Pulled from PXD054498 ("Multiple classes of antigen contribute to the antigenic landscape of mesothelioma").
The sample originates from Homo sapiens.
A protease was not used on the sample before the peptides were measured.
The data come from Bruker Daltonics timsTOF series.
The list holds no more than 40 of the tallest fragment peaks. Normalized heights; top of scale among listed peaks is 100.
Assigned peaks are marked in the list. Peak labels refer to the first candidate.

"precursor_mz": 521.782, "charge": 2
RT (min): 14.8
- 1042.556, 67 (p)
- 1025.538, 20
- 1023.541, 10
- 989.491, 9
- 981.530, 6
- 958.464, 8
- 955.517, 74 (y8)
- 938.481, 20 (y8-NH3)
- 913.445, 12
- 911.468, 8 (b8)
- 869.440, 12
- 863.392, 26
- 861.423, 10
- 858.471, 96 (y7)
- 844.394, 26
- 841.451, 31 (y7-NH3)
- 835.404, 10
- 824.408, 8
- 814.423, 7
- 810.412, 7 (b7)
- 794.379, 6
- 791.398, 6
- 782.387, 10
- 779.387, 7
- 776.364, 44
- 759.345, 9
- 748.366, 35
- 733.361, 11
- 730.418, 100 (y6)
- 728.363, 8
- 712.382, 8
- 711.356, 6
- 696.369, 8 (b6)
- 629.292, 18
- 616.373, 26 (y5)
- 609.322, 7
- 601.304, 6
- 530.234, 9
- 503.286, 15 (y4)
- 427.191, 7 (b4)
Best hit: SPQNLRNTL
Reliability: 0.99
Chemical formula: C43H75N15O15 | Matched intensity: 56% | Backbone bonds with an ion: 8 of 8 | Protein match: Mucin-16 (MUC16, Q8WXI7)